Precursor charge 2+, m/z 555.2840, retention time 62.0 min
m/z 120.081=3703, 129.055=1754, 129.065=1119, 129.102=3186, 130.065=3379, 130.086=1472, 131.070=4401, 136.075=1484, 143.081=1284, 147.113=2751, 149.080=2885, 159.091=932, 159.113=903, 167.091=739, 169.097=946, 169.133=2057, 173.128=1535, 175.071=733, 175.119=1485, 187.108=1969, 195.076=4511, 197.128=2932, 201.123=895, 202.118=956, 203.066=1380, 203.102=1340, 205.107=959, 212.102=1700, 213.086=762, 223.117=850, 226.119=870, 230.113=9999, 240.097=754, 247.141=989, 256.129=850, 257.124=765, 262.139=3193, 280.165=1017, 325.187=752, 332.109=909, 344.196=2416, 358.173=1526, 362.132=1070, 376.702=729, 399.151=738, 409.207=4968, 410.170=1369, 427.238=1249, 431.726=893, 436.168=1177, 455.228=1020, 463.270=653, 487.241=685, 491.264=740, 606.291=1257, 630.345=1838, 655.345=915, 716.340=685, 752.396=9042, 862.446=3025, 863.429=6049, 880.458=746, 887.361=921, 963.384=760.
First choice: TQQPVFFDK (0.99)
Elemental formula: C52H76N12O15
Monoisotopic mass: 1108.5553 Da
Explained intensity: 59%
Bond coverage: 6 of 8
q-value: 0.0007
Order not shown by the fragments: T1-Q2, V5-F6
Assignments: 120.081: imm. F; 129.102: y1-H2O; 130.086: y1-NH3; 147.113: y1; 169.133: internal PV-CO; 197.128: internal PV; 202.118: a2; 212.102: b2-H2O; 213.086: b2-NH3; 226.119: internal QP; 230.113: b2; 247.141: internal VF; 257.124: internal QQ; 262.139: y2; 325.187: internal QPV; 344.196: internal PVF; 358.173: b3; 376.702: y6^2; 409.207: y3; 410.170: internal FFD; 431.726: y7-H2O^2; 455.228: b4; 491.264: internal PVFF; 606.291: internal PVFFD; 655.345: y5; 752.396: y6; 862.446: y7-H2O; 863.429: y7-NH3; 880.458: y7

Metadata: The origin of the sample is Marchantia polymorpha. Cleavage enzyme: trypsin. Data were collected with HCD fragmentation on Orbitrap Exploris 480.